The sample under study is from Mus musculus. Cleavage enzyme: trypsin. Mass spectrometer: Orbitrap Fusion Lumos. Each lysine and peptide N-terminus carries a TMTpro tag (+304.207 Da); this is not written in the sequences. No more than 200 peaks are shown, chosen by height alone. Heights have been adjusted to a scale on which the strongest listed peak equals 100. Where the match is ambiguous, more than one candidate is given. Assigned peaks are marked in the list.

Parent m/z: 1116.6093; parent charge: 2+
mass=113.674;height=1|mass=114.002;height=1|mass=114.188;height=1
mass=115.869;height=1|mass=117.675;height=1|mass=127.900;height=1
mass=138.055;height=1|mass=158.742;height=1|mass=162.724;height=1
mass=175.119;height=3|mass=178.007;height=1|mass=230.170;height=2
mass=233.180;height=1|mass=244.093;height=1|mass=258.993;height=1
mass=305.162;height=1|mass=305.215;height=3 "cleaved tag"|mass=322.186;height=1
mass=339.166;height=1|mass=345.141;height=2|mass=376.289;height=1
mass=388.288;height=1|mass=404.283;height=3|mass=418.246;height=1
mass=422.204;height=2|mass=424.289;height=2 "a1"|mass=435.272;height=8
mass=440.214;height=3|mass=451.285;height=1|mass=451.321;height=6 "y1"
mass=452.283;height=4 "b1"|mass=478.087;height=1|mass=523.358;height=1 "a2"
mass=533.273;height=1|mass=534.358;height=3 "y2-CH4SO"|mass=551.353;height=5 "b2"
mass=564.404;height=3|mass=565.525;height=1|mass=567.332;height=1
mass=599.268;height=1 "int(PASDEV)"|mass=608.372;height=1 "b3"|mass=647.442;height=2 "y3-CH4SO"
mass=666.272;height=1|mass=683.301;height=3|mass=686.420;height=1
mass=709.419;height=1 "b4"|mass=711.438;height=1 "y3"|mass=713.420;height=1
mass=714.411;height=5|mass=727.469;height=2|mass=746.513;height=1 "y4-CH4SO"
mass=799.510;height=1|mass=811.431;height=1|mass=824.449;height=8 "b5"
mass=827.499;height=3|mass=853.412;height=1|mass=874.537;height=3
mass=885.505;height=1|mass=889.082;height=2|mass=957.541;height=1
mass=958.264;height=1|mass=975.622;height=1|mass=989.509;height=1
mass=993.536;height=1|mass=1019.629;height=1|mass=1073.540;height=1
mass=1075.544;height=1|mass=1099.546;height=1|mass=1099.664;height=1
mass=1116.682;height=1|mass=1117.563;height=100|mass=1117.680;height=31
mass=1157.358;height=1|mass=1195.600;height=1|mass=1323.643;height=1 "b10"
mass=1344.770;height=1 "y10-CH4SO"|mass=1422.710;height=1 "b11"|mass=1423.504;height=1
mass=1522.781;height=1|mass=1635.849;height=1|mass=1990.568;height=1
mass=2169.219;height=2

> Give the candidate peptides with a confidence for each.
FVGTDPASDEVVLM(+15.99)K, 95%

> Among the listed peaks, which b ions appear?
b1, b2, b3, b4, b5, b10 and b11.